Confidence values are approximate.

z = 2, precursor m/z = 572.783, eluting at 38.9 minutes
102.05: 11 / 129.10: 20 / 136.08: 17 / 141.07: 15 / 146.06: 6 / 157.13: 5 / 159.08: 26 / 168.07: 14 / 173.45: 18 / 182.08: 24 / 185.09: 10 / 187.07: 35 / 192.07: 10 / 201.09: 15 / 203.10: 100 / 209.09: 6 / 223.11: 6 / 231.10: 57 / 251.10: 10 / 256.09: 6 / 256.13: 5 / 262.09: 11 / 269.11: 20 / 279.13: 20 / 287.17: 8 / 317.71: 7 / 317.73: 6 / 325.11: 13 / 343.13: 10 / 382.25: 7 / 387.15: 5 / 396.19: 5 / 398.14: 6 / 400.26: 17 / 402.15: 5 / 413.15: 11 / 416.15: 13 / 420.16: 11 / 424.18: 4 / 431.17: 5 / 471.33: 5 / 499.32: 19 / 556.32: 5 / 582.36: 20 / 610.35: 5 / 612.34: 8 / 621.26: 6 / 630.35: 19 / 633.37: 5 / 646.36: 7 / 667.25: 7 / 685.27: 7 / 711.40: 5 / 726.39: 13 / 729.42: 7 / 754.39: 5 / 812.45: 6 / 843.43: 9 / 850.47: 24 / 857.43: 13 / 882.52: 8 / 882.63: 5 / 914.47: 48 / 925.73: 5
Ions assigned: 203.10 a2 | 231.10 b2 | 914.47 y8 | 159.08 AS internal | 182.08 y1 | 850.47 y8-64 | 269.11 y2 | 630.35 b6 | 136.08 Y immonium | 400.26 ASKL internal | 141.07 AS-18 internal | 201.09 EA internal | 416.15 y3 | 102.05 E immonium | 251.10 y2-18 | 843.43 y7 | 612.34 b6-18 | 287.17 ASK internal | 729.42 b7 | 812.45 b8-64 | 398.14 y3-18 | 711.40 b7-18
First choice: TEASKLVM(ox)SY (very strong)
PTMs: oxidation on M8 | Molecular formula: C49H81N11O18S | Monoisotopic mass: 1143.5482 Da | Measured neutral mass: 1143.551 Da | Residues the ladder does not order: T1-E2, S4-L6

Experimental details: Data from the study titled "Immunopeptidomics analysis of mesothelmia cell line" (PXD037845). The biological material was derived from Homo sapiens. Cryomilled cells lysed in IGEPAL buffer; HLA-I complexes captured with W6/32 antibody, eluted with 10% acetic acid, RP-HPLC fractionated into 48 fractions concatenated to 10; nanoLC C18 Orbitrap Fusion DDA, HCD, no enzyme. The analysis was done without digesting the sample with a protease. The instrument in this experiment was Orbitrap Fusion.